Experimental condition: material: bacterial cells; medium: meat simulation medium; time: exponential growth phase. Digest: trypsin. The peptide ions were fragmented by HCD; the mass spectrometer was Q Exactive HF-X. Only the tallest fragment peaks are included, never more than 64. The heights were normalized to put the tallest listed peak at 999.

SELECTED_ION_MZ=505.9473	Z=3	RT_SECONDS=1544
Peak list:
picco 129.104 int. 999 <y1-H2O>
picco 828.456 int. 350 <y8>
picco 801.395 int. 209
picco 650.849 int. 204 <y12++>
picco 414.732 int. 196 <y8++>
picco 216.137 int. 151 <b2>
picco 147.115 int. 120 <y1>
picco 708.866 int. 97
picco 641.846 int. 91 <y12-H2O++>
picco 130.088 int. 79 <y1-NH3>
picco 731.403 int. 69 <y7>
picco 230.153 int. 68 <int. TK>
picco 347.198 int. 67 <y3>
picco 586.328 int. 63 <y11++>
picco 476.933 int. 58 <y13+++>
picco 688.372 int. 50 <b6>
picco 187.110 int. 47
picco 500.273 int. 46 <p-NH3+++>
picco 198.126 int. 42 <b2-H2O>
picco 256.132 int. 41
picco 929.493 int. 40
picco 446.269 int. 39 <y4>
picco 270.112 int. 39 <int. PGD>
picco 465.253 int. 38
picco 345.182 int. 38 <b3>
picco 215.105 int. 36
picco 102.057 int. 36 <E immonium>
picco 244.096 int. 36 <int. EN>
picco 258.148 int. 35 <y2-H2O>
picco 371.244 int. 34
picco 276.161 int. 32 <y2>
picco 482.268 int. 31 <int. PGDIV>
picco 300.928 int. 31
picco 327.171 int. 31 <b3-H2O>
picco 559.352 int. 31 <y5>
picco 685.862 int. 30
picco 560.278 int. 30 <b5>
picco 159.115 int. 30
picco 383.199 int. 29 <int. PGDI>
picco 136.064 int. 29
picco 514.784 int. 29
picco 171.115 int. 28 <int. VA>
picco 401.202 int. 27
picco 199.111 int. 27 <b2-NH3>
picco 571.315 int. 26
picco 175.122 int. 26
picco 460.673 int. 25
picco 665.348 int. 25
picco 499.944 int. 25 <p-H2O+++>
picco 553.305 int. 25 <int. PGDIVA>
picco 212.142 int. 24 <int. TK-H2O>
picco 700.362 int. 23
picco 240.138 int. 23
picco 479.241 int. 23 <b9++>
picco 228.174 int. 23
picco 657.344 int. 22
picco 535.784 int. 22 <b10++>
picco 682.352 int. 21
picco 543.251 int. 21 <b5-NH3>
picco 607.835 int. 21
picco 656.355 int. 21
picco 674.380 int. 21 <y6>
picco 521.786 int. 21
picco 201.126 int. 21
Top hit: SKENTKPGDIVAEK, secure
PTMs: none
Formula: C64H110N18O24
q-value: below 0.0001